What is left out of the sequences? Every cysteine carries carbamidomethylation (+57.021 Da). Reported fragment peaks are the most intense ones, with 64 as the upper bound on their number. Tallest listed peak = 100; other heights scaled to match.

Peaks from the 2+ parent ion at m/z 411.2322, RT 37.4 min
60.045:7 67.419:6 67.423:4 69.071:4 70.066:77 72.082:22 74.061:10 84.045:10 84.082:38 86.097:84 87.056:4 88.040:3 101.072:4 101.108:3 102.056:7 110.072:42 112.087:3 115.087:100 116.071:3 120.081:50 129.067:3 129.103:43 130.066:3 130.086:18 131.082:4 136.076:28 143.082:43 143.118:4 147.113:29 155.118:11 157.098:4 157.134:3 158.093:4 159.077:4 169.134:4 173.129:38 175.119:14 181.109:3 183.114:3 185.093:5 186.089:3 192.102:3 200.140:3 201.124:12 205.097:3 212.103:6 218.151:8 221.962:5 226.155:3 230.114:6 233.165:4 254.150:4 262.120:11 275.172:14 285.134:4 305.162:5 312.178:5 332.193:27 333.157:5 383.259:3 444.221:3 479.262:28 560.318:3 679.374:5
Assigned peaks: 60.05 is imm. S | 84.08 is imm. K-17 | 86.10 is imm. L/I | 101.07 is int GA-28 | 101.11 is imm. K | 115.09 is a2 | 120.08 is imm. F | 129.07 is int GA | 129.10 is y1-18 | 130.09 is y1-17 | 131.08 is int AS-28 | 143.08 is b2 | 147.11 is y1 | 159.08 is int AS | 186.09 is int GGA | 200.14 is y2-18 | 201.12 is y2-17 | 205.10 is int FG | 212.10 is b3-18 | 218.15 is y2 | 230.11 is b3 | 262.12 is int FGG | 275.17 is y3 | 332.19 is y4 | 333.16 is int FGGA | 479.26 is y5 | 679.37 is y7
Top hit: AASIFGGAK (99%)
Modified residues: none
Elemental formula: C37H60N10O11
Mass error: +6.7 ppm
Bond coverage: 7 of 8
From protein: Eukaryotic translation initiation factor 4B (EIF4B, P23588)
Protein positions: 357-365
Observed mass: 820.450 Da

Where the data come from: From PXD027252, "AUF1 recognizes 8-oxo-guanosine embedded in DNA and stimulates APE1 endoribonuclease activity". The sample under study is from Homo sapiens. Enzyme: trypsin. Instrument and fragmentation method: Q Exactive, HCD.